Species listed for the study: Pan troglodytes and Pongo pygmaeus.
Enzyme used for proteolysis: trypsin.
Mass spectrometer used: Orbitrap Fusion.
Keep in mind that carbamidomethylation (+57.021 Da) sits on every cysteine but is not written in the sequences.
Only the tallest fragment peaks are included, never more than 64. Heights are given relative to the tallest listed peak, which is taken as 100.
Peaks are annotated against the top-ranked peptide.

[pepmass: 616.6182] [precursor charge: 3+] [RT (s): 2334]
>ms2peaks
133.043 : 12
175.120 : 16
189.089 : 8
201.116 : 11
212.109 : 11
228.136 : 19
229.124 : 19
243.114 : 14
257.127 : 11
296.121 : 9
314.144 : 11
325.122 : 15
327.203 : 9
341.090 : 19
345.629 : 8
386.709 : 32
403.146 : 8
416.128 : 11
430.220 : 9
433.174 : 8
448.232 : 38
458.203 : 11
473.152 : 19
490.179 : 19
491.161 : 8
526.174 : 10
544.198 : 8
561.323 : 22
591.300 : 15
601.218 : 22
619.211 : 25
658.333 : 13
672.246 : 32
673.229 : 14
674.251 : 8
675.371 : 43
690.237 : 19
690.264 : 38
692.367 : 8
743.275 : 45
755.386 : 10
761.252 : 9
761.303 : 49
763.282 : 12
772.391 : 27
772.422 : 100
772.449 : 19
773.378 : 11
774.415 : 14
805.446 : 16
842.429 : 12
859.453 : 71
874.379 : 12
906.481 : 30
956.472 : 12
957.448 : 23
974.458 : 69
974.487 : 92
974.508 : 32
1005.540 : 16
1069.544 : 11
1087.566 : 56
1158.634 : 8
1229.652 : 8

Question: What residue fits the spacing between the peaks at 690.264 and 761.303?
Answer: They sit 71.039 apart, and that matches alanine (A) (residue mass 71.037).

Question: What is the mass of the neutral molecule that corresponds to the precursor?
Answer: 1846.833 Da, i.e. (m/z − 1.00728) × 3.

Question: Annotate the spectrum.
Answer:
| m/z | ion |
|---|---|
| 175.120 | y1 |
| 448.232 | y3 |
| 561.323 | y4 |
| 675.371 | y5 |
| 772.422 | y6 |
| 386.709 | y6++ |
| 859.453 | y7 |
| 430.220 | y7++ |
| 974.458 | y8 |
| 1087.566 | y9 |
| 1229.652 | y11 |
| 491.161 | b5 |
| 619.211 | b6 |
| 690.264 | b7 |
| 761.303 | b8 |
| 874.379 | b9 |
| 658.333 | y5-NH3 |
| 755.386 | y6-NH3 |
| 842.429 | y7-NH3 |
| 956.472 | y8-H2O |
| 957.448 | y8-NH3 |
| 1069.544 | y9-H2O |
| 416.128 | b4-H2O |
| 473.152 | b5-H2O |
| 601.218 | b6-H2O |
| 672.246 | b7-H2O |
| 673.229 | b7-NH3 |
| 743.275 | b8-H2O |
| 189.089 | a2 |
| 228.136 | int NL |
| 257.127 | int GQA |
| 133.043 | imm(C(cam)) |

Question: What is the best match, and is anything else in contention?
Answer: ESCGGQAAIDSPNLCLR (firm)